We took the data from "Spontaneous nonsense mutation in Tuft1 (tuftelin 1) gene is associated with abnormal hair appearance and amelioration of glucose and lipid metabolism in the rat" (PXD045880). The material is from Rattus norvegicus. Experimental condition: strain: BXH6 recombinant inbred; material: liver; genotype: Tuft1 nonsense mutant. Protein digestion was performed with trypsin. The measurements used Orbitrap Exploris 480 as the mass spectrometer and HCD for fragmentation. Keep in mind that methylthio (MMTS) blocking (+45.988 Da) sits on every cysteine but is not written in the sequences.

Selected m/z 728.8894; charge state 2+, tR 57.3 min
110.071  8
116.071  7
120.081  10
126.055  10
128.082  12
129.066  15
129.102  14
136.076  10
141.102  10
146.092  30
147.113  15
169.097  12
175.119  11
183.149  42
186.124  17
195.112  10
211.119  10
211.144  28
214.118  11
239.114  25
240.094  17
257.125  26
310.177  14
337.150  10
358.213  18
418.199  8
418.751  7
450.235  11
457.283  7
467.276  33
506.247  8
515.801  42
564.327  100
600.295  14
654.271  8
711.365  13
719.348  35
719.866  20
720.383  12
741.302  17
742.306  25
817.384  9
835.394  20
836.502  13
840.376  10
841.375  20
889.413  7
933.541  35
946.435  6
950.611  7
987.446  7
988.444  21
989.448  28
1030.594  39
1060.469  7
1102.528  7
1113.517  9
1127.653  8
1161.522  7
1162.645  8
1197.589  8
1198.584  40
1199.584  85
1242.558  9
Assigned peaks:
129.102,y1-H2O
147.113,y1
418.751,y8²⁺
467.276,y9²⁺
515.801,y10²⁺
564.327,y11²⁺
933.541,y9
1030.594,y10
1127.653,y11
First choice: EEAPPPPPVPEVAK (0.90)
PTMs: none
Elemental formula: C67H105N15O21
Calculated monoisotopic mass: 1455.7609 Da
Mass error: +2.3 ppm
Explained intensity: 25%
Observed mass: 1455.764 Da
Order taken from the database: E1-A3, P7-A13